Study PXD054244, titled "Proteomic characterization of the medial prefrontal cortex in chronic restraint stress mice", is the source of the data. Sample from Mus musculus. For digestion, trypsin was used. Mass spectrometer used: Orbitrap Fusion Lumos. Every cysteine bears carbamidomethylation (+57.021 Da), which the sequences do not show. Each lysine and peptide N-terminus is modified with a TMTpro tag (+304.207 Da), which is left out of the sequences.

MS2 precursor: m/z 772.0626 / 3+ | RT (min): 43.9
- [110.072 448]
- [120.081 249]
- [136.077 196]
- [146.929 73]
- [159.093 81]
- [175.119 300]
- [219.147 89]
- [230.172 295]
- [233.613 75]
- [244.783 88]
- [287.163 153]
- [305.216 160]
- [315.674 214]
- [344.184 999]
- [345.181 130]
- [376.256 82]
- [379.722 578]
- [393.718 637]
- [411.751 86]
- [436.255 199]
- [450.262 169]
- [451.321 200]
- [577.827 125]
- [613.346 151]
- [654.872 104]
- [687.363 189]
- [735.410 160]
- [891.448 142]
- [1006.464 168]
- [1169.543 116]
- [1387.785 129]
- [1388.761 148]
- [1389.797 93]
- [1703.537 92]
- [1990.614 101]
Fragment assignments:
175.12 → y1
891.45 → y7
1006.46 → y8
1169.54 → y9
436.26 → b1
287.16 → b2++
315.67 → b3++
687.36 → b4
344.18 → b4++
393.72 → b5++
450.26 → b6++
654.87 → b9++
110.07 → H immonium
120.08 → F immonium
136.08 → Y immonium
305.22 → intact tag
Candidates: {"MHGGVLFVYDNQTMLER": "99%"}
Modifications: only the fixed ones
Elemental formula: C96[13C]7H161N25[15N]2O29S2
Theoretical neutral mass: 2313.1570 Da
Precursor error: +3.9 ppm
Bond coverage: 10 of 16
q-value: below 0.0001
Source protein: AMP deaminase 3 (Ampd3, O08739)
Position in protein: 223-239
Taxon: Mus musculus
Precursor neutral mass: 2313.166 Da